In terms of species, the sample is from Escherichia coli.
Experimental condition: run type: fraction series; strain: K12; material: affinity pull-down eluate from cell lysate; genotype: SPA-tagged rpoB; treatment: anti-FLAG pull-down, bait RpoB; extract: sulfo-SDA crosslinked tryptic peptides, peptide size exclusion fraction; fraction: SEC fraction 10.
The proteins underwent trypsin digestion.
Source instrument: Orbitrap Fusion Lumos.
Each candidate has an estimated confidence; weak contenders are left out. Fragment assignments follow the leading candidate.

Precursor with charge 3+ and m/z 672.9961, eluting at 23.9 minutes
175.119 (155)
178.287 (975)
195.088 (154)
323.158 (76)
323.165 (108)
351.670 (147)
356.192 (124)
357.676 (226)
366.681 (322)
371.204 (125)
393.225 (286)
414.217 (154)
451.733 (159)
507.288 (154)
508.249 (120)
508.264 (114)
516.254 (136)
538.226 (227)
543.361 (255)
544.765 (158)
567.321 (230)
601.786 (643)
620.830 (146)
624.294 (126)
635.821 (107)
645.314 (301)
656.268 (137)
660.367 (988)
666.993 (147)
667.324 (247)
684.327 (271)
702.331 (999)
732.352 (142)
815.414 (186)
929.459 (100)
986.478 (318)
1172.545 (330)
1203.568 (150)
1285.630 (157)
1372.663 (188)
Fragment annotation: 175.119 is y(1); 393.225 is y(3); 508.249 is y(4); 323.158 is y(5)++; 702.331 is y(6); 351.670 is y(6)++; 815.414 is y(7); 929.459 is y(8); 986.478 is y(9); 1172.545 is y(11); 1285.630 is y(12); 371.204 is b(3); 508.264 is b(4); 323.165 is b(5)++; 732.352 is b(6); 366.681 is b(6)++; 451.733 is b(8)++; 516.254 is b(9)++; 544.765 is b(10)++; 601.786 is b(11)++; 1372.663 is b(13); 684.327 is y(6)-H2O; 357.676 is b(6)-H2O++; 414.217 is b(7)-H2O++; 666.993 is parent-H2O+++; 667.324 is parent-NH3+++; 195.088 is int(GH)
Match: VDRHHSLGEGNIGHDAFR
Confidence: 0.99
Molecular formula: C85H129N31O27
Precursor mass error: -0.5 ppm
Share of listed intensity explained: 61%
Bonds covered: 14 of 17
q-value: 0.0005
Neutral mass: 2015.966 Da
Order not shown by the fragments: V1-R3, A16-F17